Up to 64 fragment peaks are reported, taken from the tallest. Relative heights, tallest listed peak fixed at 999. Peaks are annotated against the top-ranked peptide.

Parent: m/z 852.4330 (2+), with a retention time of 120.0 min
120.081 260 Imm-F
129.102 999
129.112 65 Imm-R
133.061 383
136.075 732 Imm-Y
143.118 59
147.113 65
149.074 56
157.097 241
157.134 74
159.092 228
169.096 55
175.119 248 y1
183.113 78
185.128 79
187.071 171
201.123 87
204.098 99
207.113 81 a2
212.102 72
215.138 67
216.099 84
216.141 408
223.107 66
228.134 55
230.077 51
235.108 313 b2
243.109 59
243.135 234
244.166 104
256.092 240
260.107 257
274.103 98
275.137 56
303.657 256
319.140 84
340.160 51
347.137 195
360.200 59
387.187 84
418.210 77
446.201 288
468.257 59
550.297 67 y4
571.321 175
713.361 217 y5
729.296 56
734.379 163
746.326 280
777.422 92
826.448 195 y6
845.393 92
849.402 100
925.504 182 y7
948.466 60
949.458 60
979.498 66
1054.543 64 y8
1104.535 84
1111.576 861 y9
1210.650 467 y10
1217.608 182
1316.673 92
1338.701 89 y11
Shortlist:
1. AYMQVGEVLYLFDR (fairly high)
Calculated mass: 1702.8389 Da
Share of listed intensity explained: 35%
Backbone bonds with an ion: 10 of 13
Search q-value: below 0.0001

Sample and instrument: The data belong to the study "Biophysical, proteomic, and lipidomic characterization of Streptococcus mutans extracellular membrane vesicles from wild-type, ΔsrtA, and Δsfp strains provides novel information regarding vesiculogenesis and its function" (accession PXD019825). The sample was sourced from Streptococcus mutans serotype C. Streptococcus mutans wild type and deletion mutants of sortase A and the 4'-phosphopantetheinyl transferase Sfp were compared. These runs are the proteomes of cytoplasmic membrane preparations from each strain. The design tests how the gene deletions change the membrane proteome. Sample details: material: cytoplasmic membrane; medium: Terleckyj defined medium; genotype: wild type. Proteins were subjected to digestion with trypsin. Analysis was carried out on Q Exactive HF.